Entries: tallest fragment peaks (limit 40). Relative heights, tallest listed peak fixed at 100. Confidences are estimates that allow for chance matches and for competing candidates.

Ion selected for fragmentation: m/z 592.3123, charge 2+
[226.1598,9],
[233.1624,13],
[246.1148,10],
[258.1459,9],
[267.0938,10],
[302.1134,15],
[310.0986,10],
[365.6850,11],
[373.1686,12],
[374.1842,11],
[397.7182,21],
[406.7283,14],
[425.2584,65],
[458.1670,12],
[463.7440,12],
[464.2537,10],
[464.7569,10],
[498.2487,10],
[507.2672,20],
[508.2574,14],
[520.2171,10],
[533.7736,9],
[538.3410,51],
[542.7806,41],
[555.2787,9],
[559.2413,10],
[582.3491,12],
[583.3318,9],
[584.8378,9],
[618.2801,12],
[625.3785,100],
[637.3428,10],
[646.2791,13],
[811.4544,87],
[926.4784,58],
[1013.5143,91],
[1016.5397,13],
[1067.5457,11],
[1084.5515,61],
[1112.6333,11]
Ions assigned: {"625.3785": "y5", "1013.5143": "y8", "811.4544": "y6", "425.2584": "y3", "1084.5515": "y9", "926.4784": "y7", "538.3410": "y4", "542.7806": "y9^2", "397.7182": "y6-NH3^2", "507.2672": "y8^2", "302.1134": "internal DW", "646.2791": "b6", "373.1686": "b4", "463.7440": "y7^2", "1067.5457": "y9-NH3", "559.2413": "b5", "498.2487": "y8-H2O^2", "258.1459": "b3", "533.7736": "y9-H2O^2"}
Hits:
#1 VASDWSIHLR (high, 99%)
Precursor mass error: -3.8 ppm
Backbone bonds with an ion: 7 of 9
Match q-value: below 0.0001
Protein's organism: Homo sapiens
Observed mass: 1182.610 Da
Peptide ends: one end was not made by the enzyme
Stretches of unproven order: H8-R10

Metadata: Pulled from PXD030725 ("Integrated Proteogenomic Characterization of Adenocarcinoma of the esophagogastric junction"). In terms of species, the sample is from Homo sapiens. Sample details: material: esophagogastric junction tissue. The proteins had been digested by trypsin. These spectra were measured on autoflex.